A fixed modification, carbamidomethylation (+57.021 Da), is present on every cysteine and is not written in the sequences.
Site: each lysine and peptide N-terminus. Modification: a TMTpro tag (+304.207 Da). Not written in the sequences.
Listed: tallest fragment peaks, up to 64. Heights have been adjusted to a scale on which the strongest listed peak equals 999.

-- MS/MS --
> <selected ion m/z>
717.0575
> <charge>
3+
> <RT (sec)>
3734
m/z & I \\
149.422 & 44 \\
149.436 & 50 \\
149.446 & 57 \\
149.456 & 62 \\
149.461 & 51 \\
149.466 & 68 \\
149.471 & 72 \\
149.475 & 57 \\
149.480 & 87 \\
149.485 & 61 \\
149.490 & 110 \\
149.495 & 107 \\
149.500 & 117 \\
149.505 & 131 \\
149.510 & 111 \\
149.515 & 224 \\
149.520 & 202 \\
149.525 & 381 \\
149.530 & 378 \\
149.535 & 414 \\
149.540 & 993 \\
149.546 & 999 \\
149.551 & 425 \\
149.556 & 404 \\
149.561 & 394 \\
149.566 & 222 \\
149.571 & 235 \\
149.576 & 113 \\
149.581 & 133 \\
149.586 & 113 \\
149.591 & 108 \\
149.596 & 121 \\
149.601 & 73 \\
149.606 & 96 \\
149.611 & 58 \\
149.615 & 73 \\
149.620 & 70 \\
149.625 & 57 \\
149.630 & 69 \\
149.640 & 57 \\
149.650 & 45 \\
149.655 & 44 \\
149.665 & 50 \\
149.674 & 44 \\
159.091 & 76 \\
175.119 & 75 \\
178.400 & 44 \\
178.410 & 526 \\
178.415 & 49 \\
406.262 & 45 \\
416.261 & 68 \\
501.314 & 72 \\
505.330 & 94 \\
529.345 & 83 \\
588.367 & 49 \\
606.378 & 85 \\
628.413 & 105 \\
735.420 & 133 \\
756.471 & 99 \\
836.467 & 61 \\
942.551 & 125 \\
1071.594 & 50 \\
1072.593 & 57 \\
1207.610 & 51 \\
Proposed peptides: {"TVTETNQEWQVLQLR": "90%"}
Molecular formula: C88[13C]7H154N24[15N]2O30
Calculated mass: 2148.1500 Da
Error: +0.3 ppm
Intensity explained: 13%
Bonds covered: 12 of 14
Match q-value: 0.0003
Species: Homo sapiens
Measured neutral mass: 2148.151 Da
Fragment assignments: y1 +R at 175.12; y3 +QL at 416.26; y4 +L at 529.35; y5 +V at 628.41; y6 +Q at 756.47; y7 +W at 942.55; y8 +E at 1071.59; b1 +T at 406.26; b2 +V at 505.33; b3 +T at 606.38; b4 +E at 735.42; b5 +T at 836.47; b8 +NQE at 1207.61; b3-H2O at 588.37; imm. W at 159.09; y8 isotope at 1072.59

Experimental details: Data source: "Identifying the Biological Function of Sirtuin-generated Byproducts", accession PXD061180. The sample under study is from Homo sapiens. Experimental condition: strain: HCT116; material: cell lysate; extract: soluble fraction after 48-58 °C heat gradient; multiplexed treatments: water control, O-acetyl-ADP-ribose, ADP-ribose, nicotinamide, NAD, AMP (1 mM each). Enzyme: trypsin. Instrument: Orbitrap Fusion Lumos; fragmentation: HCD.